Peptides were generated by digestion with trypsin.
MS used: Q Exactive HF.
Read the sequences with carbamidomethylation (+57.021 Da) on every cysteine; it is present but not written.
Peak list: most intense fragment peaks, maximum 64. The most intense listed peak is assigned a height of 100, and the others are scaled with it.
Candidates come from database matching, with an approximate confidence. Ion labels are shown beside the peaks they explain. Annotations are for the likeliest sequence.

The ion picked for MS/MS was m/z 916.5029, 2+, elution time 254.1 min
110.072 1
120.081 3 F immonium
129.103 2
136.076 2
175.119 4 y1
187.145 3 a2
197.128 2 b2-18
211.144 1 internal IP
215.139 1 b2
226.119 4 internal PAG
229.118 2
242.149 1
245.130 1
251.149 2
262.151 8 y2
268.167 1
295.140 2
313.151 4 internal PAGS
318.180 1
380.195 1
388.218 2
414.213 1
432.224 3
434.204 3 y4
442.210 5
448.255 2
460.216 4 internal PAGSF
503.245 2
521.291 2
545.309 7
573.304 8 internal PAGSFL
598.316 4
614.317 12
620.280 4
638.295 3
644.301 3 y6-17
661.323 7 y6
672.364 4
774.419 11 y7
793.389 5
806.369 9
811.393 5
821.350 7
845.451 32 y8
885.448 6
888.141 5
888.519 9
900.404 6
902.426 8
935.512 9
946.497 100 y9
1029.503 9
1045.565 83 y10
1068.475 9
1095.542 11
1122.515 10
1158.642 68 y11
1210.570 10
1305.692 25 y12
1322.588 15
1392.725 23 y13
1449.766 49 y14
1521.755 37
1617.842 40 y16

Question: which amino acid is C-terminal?
R, arginine.

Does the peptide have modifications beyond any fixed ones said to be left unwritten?
No, nothing to report.

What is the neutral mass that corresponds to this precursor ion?
1830.991 Da; that is (m/z − 1.00728) times 2.

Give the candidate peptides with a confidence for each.
1. TIPAGSFLVTAINIGDSR | 99%

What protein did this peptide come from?
protein-serine/threonine phosphatase (BN1205_017620, B9PHR8, Toxoplasma gondii), residues 329 to 346.

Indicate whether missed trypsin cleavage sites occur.
Zero.

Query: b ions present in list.
b2.

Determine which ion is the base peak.
At m/z 946.497: y9, corresponding to the last 9 residues (TAINIGDSR), charge 1+.